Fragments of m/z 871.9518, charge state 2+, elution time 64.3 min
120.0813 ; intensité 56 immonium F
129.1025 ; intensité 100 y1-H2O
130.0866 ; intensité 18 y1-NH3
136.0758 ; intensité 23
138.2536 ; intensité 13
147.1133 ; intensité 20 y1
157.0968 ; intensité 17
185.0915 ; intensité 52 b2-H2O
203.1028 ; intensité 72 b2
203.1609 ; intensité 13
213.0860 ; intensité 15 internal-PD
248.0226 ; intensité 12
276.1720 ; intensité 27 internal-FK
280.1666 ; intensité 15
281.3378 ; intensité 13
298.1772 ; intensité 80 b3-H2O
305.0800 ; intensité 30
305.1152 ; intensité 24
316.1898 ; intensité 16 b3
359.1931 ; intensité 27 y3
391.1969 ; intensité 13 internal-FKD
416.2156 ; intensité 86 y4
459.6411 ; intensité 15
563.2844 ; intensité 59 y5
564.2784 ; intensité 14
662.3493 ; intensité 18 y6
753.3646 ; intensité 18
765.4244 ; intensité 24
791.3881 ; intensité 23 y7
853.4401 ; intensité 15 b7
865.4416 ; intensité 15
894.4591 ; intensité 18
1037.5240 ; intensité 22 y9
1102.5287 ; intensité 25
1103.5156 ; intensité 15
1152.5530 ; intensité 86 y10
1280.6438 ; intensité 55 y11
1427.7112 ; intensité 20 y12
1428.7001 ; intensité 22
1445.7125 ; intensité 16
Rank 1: TTIFKDFVEVFGPDK, secure, 99%
Mass error: -2.1 ppm
Bonds covered: 12 of 14
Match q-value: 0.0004
Precursor neutral mass: 1741.889 Da

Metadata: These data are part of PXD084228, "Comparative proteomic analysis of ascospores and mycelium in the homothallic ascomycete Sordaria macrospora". The analysed material came from Sordaria macrospora. The study compares the proteomes of wild-type Sordaria macrospora sexual spores (ascospores) and vegetative mycelium to understand spore stress resistance. Three biological replicates per stage were analysed by label-free quantitative LC-MS after gel fractionation of each sample. Mycelium (liquid SWG, 4 days) or ascospores (solid SWG, 9-12 days) ground in liquid nitrogen, lysed; 12% SDS-PAGE lanes cut into 6 slices, in-gel digestion, C18 STAGE tips; nanoLC C18 on Q Exactive HF, data-dependent top-10 HCD. The proteins underwent trypsin digestion. The spectra come from Q Exactive HF, and fragmentation was by HCD.